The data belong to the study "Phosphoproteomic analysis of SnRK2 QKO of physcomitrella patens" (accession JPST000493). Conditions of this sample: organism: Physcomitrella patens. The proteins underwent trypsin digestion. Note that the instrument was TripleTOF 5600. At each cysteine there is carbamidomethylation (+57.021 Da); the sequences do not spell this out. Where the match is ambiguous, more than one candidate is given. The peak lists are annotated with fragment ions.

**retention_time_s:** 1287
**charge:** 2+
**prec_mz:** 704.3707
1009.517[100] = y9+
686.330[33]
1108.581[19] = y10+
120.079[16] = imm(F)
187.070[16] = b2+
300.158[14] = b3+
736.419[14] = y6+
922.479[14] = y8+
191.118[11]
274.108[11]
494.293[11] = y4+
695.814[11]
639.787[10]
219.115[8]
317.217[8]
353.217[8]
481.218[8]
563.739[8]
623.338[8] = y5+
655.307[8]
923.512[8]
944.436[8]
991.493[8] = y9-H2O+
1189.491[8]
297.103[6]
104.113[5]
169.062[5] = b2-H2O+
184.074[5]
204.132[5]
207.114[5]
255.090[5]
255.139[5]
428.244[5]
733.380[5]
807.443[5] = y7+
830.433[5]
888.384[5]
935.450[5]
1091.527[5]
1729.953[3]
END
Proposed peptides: {"EGLVSDAIESFIK": 0.99}
PTMs: none | Chemical formula: C63H102N14O22 | Theoretical neutral mass: 1406.7293 Da | Precursor mass error: -1.7 ppm | Bond coverage: 8 of 12 | Observed mass: 1406.727 Da | Order not fixed by the main ion series: E1-G2, S10-K13